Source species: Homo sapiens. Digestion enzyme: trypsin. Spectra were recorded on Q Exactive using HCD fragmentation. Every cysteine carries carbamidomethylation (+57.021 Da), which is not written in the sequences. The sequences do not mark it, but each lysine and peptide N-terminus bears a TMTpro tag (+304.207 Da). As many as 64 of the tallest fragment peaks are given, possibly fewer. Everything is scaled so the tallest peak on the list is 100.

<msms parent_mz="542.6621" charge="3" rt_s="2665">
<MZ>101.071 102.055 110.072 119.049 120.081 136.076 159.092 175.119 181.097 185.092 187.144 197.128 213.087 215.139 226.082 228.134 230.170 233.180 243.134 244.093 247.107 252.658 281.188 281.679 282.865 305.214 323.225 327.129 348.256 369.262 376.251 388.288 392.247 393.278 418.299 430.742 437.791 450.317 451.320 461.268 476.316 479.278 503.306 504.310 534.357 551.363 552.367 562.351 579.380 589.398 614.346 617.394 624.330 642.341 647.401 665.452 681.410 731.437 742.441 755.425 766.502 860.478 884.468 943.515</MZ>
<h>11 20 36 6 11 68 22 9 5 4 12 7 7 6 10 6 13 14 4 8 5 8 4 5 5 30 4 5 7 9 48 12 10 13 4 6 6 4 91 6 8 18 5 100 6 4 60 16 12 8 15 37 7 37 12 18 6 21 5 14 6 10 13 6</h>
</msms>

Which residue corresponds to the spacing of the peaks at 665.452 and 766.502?
It works out to 101.050, which fits threonine (T) (residue mass 101.048).

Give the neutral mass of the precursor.
With 1.00728 as the proton mass, (m/z − 1.00728) × 3 = 1624.964 Da.

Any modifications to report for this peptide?
No, none.

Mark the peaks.
y1+ = 451.320; y2+ = 552.367; y3+ = 665.452; y4+ = 766.502; b1+ = 376.251; b2+ = 504.310; b3+ = 617.394; b4+ = 731.437; b5+ = 860.478; y2-H2O+ = 534.357; b6-H2O+ = 943.515; a1+ = 348.256; a2+ = 476.316; a3+ = 589.398; TL-CO internal = 187.144; TL-H2O internal = 197.128; TL internal = 215.139; NE-H2O internal = 226.082; LN internal = 228.134; NE internal = 244.093; imm Q = 101.071; imm E = 102.055; intact tag = 305.214

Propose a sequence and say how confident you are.
#1 AQLNETLTK [secure]

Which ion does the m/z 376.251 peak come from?
Peak at m/z 376.251, assigned b1+: the first residue (A), charge 1+.

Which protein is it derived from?
Kinectin (KTN1, Q86UP2), residues 1260 to 1268.